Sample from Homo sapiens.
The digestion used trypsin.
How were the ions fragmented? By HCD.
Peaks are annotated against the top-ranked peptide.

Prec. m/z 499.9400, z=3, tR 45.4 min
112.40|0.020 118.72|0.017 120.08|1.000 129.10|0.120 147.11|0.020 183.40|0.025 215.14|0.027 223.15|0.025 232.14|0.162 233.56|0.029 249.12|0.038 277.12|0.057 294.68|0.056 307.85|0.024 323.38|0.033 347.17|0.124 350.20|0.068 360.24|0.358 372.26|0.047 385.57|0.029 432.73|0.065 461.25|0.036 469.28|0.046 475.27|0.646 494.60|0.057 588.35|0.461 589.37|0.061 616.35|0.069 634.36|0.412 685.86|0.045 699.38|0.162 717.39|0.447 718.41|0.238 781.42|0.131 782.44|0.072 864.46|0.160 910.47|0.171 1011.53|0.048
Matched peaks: 120.08 = Imm-F, 475.27 = y4, 588.35 = y5, 717.39 = y6, 634.36 = b6, 360.24 = y3, 910.47 = b8, 699.38 = y6-H2O, 864.46 = y7, 781.42 = b7, 129.10 = y1-H2O, 616.35 = b6-H2O, 350.20 = y6-H2O(2+), 432.73 = y7(2+), 277.12 = internal FE, 294.68 = y5(2+), 1011.53 = y8, 469.28 = b5-H2O, 249.12 = internal FE-CO, 215.14 = internal TI, 147.11 = y1
Interpretation: KGTISFFEIDGRK (confidence 90%)
Mods: none
Formula: C68H108N18O20
Intensity explained: 81%
Cleavages seen: 7 of 12
Species: Homo sapiens
Measured neutral mass: 1496.798 Da